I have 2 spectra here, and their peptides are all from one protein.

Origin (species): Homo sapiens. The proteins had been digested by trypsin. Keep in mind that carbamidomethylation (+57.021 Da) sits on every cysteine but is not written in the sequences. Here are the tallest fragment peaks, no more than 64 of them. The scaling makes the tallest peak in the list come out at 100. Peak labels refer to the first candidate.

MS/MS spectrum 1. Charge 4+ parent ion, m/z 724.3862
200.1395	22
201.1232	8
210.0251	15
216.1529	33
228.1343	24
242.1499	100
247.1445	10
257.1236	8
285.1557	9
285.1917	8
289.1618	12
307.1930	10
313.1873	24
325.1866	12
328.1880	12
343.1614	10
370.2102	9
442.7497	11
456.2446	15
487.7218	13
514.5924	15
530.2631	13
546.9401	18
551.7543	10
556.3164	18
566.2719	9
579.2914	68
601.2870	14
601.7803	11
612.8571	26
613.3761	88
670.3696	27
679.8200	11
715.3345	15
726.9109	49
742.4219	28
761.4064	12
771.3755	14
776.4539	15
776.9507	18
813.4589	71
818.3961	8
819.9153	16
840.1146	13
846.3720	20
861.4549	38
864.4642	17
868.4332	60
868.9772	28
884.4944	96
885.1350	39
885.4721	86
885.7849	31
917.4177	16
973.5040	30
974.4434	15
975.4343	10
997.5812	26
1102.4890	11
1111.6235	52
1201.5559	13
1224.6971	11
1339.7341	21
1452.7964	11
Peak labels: 289.16 = y2 +NR; 613.38 = y5 +PKV; 307.19 = y5^2+; 742.42 = y6 +E; 813.46 = y7 +A; 884.49 = y8 +A; 442.75 = y8^2+; 997.58 = y9 +L; 1111.62 = y10 +N; 556.32 = y10^2+; 1224.70 = y11 +I; 612.86 = y11^2+; 1339.73 = y12 +D; 670.37 = y12^2+; 726.91 = y13^2+ +L; 776.45 = y14^2+ +V; 861.45 = y24^3+; 885.14 = y25^3+ +A; 242.15 = b3 +AAV; 313.19 = b4 +A; 370.21 = b5 +G; 974.44 = b10; 487.72 = b10^2+; 285.19 = a4; 200.14 = internal-QV-CO; 228.13 = internal-QV; 257.12 = internal-AGQ; 285.16 = internal-GQV; 328.19 = internal-VLD; 343.16 = internal-DIN; 456.24 = internal-QVLD; 776.95 = y14^2+ isotope; 885.47 = y25^3+ isotope
Top candidate: AAVAGEDGRM[Oxidation]IAGQVLDINLAAEPKVNR
ID confidence: confident, 99%
Competing matches: nothing close

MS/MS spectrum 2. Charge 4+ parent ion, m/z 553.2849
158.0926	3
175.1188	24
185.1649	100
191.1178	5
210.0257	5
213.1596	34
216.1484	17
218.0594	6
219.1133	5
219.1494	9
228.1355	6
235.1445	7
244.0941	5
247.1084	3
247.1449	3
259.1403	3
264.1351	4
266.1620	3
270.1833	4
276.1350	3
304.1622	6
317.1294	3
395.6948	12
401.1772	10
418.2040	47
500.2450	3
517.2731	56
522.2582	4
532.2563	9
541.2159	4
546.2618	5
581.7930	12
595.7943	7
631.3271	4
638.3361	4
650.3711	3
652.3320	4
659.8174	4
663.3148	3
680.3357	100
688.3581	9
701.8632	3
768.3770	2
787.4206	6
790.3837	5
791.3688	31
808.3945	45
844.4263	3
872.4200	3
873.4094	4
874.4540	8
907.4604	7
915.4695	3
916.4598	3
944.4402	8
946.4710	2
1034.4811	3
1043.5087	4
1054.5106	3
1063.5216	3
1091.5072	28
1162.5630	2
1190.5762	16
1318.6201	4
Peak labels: 175.12 = y1 +R; 304.16 = y2 +E; 418.20 = y3 +N; 517.27 = y4 +V; 259.14 = y4^2+; 680.34 = y5 +Y; 808.39 = y6 +Q; 907.46 = y7 +V; 213.16 = b2 +IV; 270.18 = b3 +G; 652.33 = b12^2+; 701.86 = b13^2+ +V; 158.09 = y1-NH3; 401.18 = y3-NH3; 500.25 = y4-NH3; 663.31 = y5-NH3; 790.38 = y6-H2O; 791.37 = y6-NH3; 395.69 = y6-H2O^2+; 185.16 = a2; 191.12 = internal-FA-CO; 218.06 = internal-GC; 219.11 = internal-FA; 219.15 = internal-FV-CO; 228.14 = internal-VQ; 244.09 = internal-NE; 247.14 = internal-FV; 266.16 = internal-HK; 276.14 = internal-GFA; 317.13 = internal-VGC
Top candidate: IVGCSVHKGFAFVQYVNER
ID confidence: confident, 99%
Competing matches: nothing close

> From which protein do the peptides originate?
Heterogeneous nuclear ribonucleoproteins C1/C2 (HNRNPC, P07910).

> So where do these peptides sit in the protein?
IVGCSVHKGFAFVQYVNER (43-61), AAVAGEDGRMIAGQVLDINLAAEPKVNR (65-92).

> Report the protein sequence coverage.
47 of 306 residues covered (15%).